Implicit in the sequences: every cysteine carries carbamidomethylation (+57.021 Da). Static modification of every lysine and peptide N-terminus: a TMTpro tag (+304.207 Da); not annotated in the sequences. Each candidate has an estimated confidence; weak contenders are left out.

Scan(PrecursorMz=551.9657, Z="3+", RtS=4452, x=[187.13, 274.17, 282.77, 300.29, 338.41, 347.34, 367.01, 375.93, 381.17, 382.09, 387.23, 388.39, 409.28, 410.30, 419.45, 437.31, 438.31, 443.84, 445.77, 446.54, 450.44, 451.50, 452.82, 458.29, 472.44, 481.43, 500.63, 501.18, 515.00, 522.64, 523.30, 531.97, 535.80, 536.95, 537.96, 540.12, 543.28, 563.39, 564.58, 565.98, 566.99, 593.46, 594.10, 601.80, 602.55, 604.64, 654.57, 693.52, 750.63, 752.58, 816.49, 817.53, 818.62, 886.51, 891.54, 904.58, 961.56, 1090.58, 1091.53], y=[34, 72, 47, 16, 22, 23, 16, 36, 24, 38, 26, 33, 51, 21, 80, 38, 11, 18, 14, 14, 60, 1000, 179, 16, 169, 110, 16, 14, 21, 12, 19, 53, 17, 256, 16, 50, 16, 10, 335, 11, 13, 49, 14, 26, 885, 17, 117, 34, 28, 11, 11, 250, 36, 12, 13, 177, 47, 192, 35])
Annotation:
y1	451.50
y2	564.58
y2++	282.77
y3	693.52
y3++	347.34
y4	750.63
y4++	375.93
y5++	419.45
b3	654.57
b4	817.53
b4++	409.28
b5	904.58
b5++	452.82
b6	961.56
b6++	481.43
b7	1090.58
b8++	602.55
b6-H2O++	472.44
b7-H2O++	536.95
b8-H2O++	593.46
b4 iso1	818.62
b7 iso1	1091.53
Ranking:
1) SMMYSGELK (prob. 75%)
2) AM[+15.9949]MYSGELK (prob. 10%)
Precursor neutral mass: 1652.875 Da

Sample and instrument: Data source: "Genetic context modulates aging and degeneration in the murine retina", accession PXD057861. organism=Mus musculus. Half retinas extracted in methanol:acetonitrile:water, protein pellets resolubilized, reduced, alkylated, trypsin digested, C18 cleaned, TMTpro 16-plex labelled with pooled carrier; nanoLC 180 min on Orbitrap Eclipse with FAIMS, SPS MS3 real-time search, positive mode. Enzyme used for proteolysis: trypsin. Instrument and fragmentation method: Orbitrap Eclipse, CID. Fragment masses are of low resolution, good to about 0.5 m/z.